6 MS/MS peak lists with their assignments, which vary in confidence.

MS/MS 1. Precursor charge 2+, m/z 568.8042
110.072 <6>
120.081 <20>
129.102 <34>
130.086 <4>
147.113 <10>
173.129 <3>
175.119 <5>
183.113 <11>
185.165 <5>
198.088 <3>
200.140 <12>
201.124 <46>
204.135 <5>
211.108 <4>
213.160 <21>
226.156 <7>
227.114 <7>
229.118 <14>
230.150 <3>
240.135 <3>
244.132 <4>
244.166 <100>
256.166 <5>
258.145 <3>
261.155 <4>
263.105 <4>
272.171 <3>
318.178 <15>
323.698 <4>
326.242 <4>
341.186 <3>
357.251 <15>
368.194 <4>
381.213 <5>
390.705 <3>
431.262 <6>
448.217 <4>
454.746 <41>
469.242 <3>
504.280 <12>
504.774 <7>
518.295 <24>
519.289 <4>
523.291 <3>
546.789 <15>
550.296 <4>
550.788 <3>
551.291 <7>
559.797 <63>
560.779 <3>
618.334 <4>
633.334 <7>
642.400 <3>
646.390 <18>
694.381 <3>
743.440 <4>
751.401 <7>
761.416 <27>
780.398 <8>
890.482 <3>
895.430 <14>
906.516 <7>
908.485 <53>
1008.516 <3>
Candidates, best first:
#1 EVFDKSIGGGK: confident
Annotated peaks: 147.113 is y1, 204.135 is y2, 261.155 is y3, 318.178 is y4, 431.262 is y5, 518.295 is y6, 646.390 is y7, 323.698 is y7++, 761.416 is y8, 381.213 is y8++, 908.485 is y9, 454.746 is y9++, 504.280 is y10++, 229.118 is b2, 129.102 is y1-H2O, 130.086 is y1-NH3, 244.132 is y3-NH3, 890.482 is y9-H2O, 211.108 is b2-H2O, 201.124 is a2, 559.797 is p-H2O++, 240.135 is internal-SIG-H2O, 258.145 is internal-SIG, 263.105 is internal-FD, 120.081 is immonium F
Probable co-eluting peptide: GAIDFSNEKR (2+, m/z 568.79): 175.119 is y1, 633.334 is y5, 780.398 is y6, 895.430 is y7, 1008.516 is y8

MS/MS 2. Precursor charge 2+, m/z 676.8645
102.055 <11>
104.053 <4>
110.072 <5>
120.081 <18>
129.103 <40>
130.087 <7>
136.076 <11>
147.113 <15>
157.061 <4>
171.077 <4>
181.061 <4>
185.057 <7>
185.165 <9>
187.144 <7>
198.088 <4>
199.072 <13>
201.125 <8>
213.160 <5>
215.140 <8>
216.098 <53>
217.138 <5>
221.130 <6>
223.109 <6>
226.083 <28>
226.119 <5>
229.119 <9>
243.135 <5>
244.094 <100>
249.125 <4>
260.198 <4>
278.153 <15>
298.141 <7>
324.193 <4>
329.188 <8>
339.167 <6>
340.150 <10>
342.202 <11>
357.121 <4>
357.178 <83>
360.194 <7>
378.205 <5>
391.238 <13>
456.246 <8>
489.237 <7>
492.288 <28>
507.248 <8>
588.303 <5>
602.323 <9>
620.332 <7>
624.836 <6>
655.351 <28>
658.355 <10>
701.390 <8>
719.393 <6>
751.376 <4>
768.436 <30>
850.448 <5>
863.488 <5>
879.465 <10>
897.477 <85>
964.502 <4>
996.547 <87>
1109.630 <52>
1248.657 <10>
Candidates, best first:
#1 NELVELYTLMK: tentative
#2 NELVEIYTLMK: tentative
Annotated peaks for the first candidate: 147.113 is y1, 278.153 is y2, 391.238 is y3, 492.288 is y4, 655.351 is y5, 768.436 is y6, 897.477 is y7, 996.547 is y8, 1109.630 is y9, 244.094 is b2, 357.178 is b3, 456.246 is b4, 129.103 is y1-H2O, 130.087 is y1-NH3, 879.465 is y7-H2O, 226.083 is b2-H2O, 339.167 is b3-H2O, 340.150 is b3-NH3, 216.098 is a2, 185.165 is internal-LV-CO, 187.144 is internal-TL-CO, 201.125 is internal-VE-CO, 213.160 is internal-LV, 215.140 is internal-TL, 229.119 is internal-VE, 243.135 is internal-EL, 324.193 is internal-ELV-H2O, 342.202 is internal-ELV, 360.194 is internal-LYT-H2O, 378.205 is internal-LYT, 507.248 is internal-ELYT, 102.055 is immonium E, 104.053 is immonium M, 136.076 is immonium Y

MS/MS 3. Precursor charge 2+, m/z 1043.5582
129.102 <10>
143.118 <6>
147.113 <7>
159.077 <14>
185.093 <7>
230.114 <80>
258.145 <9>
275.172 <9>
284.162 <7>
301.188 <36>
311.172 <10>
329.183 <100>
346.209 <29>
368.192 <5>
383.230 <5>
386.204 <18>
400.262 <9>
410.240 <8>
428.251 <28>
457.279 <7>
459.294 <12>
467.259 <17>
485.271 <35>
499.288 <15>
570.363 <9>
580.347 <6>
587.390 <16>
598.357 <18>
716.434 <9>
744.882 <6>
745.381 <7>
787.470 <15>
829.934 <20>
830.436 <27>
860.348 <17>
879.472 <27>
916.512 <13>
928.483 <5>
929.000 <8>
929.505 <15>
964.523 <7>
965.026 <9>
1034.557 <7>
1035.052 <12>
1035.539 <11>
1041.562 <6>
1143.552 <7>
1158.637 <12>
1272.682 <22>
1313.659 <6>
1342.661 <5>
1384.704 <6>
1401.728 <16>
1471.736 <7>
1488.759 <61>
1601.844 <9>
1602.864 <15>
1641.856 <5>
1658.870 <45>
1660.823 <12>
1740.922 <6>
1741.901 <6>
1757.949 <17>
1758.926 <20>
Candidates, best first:
#1 SAAVVGISENIEEAEKIAQK: confident
Annotated peaks: 147.113 is y1, 275.172 is y2, 346.209 is y3, 459.294 is y4, 587.390 is y5, 716.434 is y6, 787.470 is y7, 916.512 is y8, 1158.637 is y10, 1272.682 is y11, 1401.728 is y12, 1488.759 is y13, 744.882 is y13++, 1601.844 is y14, 1658.870 is y15, 829.934 is y15++, 879.472 is y16++, 929.000 is y17++, 964.523 is y18++, 159.077 is b2, 230.114 is b3, 329.183 is b4, 428.251 is b5, 485.271 is b6, 598.357 is b7, 928.483 is b10, 1041.562 is b11, 129.102 is y1-H2O, 258.145 is y2-NH3, 570.363 is y5-NH3, 1384.704 is y12-NH3, 1471.736 is y13-NH3, 311.172 is b4-H2O, 410.240 is b5-H2O, 467.259 is b6-H2O, 580.347 is b7-H2O, 301.188 is a4, 457.279 is a6, 1034.557 is p-H2O++, 1035.052 is p-NH3++, 745.381 is y13++ M+1, 830.436 is y15++ M+1, 929.505 is y17++ M+1, 965.026 is y18++ M+1

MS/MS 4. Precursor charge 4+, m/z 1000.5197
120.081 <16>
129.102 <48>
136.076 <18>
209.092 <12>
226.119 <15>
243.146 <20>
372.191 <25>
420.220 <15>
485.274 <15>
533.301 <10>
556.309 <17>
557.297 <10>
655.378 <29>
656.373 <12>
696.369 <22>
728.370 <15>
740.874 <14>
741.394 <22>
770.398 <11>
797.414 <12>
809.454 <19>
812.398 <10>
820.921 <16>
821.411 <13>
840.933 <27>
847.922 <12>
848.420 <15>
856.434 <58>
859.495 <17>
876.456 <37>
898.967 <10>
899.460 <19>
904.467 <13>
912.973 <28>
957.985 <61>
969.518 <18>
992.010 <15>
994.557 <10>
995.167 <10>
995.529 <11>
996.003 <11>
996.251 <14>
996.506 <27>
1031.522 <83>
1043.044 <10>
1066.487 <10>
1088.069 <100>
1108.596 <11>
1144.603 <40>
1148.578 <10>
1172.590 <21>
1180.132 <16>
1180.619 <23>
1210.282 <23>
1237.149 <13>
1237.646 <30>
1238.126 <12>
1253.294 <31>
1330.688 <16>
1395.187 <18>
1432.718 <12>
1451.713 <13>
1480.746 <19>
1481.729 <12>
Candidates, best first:
#1 NKELAVDEKAIEDANAILFYASINEENGKLYITGSR: confident
Annotated peaks: 420.220 is y4, 533.301 is y5, 696.369 is y6, 809.454 is y7, 994.557 is y9, 1108.596 is y10, 1237.646 is y11, 1480.746 is y13, 740.874 is y13++, 797.414 is y14++, 840.933 is y15++, 876.456 is y16++, 957.985 is y17++, 1031.522 is y18++, 1088.069 is y19++, 1144.603 is y20++, 1180.132 is y21++, 1237.149 is y22++, 1148.578 is y31+++, 243.146 is b2, 372.191 is b3, 485.274 is b4, 556.309 is b5, 655.378 is b6, 770.398 is b7, 899.460 is b8, 728.370 is b13++, 820.921 is b15++, 856.434 is b16++, 912.973 is b17++, 969.518 is b18++, 1043.044 is b19++, 226.119 is b2-NH3, 812.398 is b15-NH3++, 847.922 is b16-NH3++, 904.467 is b17-NH3++, 996.003 is p-H2O++++, 996.251 is p-NH3++++, 120.081 is immonium F, 136.076 is immonium Y, 848.420 is b16-NH3++ M+1, 996.506 is p-NH3++++ M+1

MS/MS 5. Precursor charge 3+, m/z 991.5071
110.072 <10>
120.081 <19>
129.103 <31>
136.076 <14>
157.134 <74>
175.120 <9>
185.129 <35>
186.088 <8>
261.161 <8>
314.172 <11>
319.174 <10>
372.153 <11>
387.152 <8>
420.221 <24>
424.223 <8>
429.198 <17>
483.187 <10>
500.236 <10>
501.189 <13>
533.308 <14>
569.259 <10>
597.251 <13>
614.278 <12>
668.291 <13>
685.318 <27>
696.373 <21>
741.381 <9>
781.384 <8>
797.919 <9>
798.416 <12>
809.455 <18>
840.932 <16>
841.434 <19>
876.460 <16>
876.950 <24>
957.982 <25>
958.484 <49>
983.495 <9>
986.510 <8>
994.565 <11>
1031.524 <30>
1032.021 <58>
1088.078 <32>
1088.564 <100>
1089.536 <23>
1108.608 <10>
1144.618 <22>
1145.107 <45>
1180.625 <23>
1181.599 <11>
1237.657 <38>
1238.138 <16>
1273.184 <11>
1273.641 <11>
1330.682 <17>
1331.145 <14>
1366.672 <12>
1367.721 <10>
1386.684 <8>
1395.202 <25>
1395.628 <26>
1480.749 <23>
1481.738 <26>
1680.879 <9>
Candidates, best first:
#1 AIEDANAILFYASINEENGKLYITGSR: confident
Annotated peaks: 175.120 is y1, 319.174 is y3, 420.221 is y4, 533.308 is y5, 696.373 is y6, 809.455 is y7, 994.565 is y9, 1108.608 is y10, 1237.657 is y11, 1480.749 is y13, 1680.879 is y15, 840.932 is y15++, 876.460 is y16++, 957.982 is y17++, 1031.524 is y18++, 1088.078 is y19++, 1144.618 is y20++, 185.129 is b2, 314.172 is b3, 429.198 is b4, 500.236 is b5, 614.278 is b6, 685.318 is b7, 597.251 is b6-NH3, 668.291 is b7-NH3, 781.384 is b8-NH3, 157.134 is a2, 186.088 is internal-AN, 261.161 is internal-LF, 372.153 is internal-DANA, 424.223 is internal-LFY, 120.081 is immonium F, 136.076 is immonium Y, 841.434 is y15++ M+1, 958.484 is y17++ M+1, 1032.021 is y18++ M+1

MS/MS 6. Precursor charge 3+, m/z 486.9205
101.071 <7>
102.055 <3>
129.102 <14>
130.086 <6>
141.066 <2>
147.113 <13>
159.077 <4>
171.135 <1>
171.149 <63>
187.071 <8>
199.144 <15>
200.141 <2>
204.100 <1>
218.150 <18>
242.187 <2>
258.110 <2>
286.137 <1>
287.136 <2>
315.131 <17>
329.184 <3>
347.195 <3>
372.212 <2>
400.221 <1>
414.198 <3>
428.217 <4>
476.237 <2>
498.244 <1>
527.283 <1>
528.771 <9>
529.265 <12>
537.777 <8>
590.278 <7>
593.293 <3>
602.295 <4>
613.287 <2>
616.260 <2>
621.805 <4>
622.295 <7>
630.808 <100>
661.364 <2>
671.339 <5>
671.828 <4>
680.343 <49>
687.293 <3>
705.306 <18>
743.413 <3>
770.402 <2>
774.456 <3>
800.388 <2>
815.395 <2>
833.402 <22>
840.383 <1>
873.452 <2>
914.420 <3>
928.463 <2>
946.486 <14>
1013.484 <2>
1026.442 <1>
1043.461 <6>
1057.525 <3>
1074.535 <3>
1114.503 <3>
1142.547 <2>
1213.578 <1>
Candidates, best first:
#1 VVGEQLKDNEEAK: confident
Annotated peaks: 147.113 is y1, 218.150 is y2, 347.195 is y3, 476.237 is y4, 590.278 is y5, 705.306 is y6, 833.402 is y7, 946.486 is y8, 1074.535 is y9, 537.777 is y9++, 602.295 is y10++, 630.808 is y11++, 680.343 is y12++, 199.144 is b2, 129.102 is y1-H2O, 130.086 is y1-NH3, 200.141 is y2-H2O, 329.184 is y3-H2O, 687.293 is y6-H2O, 815.395 is y7-H2O, 1057.525 is y9-NH3, 528.771 is y9-H2O++, 529.265 is y9-NH3++, 593.293 is y10-H2O++, 621.805 is y11-H2O++, 622.295 is y11-NH3++, 671.339 is y12-H2O++, 671.828 is y12-NH3++, 171.149 is a2, 159.077 is internal-GE-CO, 187.071 is internal-GE, 242.187 is internal-LK, 258.110 is internal-EQ, 315.131 is internal-GEQ, 414.198 is internal-VGEQ, 428.217 is internal-GEQL, 101.071 is immonium Q, 102.055 is immonium E

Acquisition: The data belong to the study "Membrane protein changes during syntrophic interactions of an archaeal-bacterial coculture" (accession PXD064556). The study covers Nitratidesulfovibrio vulgaris str. Hildenborough and Methanococcus maripaludis S2. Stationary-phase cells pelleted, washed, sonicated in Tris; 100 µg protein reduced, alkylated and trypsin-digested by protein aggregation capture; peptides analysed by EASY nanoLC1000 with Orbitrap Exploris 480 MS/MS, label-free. The sample: treatment: monoculture; material: whole cells; medium: CCMA medium, anaerobic, 37 °C; time: stationary phase. Enzyme: trypsin. Fragmentation was carried out by HCD, with Orbitrap Exploris 480 as the instrument.